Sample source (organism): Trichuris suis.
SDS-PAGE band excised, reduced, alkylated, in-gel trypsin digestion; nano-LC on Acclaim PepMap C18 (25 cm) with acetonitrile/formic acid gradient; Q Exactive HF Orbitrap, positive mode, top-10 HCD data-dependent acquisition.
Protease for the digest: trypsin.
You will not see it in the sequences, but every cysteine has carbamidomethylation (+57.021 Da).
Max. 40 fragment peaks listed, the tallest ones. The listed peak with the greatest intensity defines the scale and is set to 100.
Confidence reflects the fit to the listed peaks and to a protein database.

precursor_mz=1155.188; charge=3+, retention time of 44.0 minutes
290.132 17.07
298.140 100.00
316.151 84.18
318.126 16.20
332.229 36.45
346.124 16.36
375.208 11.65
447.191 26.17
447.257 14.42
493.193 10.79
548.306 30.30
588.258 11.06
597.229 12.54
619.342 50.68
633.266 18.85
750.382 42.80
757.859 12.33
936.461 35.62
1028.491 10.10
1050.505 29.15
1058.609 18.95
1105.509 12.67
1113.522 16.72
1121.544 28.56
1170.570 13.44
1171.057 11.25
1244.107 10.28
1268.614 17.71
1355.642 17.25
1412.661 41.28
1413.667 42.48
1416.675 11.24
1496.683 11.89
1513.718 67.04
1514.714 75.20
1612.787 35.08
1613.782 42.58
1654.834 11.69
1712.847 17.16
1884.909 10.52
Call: DSIMWSEEFLGNGNGDVVTGSFANWMATDGKK
ID confidence: confident
Other contenders: none in contention
Elemental formula: C151H223N39O51S2
Order taken from the database: D1-I3, S6-L10, G11-V17, G30-K32
Fragment annotation:
332.229	y3
447.257	y4
548.306	y5
619.342	y6
750.382	y7
936.461	y8
1050.505	y9
1121.544	y10
1268.614	y11
1355.642	y12
1412.661	y13
1513.718	y14
1612.787	y15
1113.522	y22++
316.151	b3
447.191	b4
633.266	b5
1496.683	y14-NH3
298.140	b3-H2O
290.132	internal MW-CO
318.126	internal MW
346.124	internal SEE
493.193	internal SEEF
1413.667	y13 M+1
1514.714	y14 M+1
1613.782	y15 M+1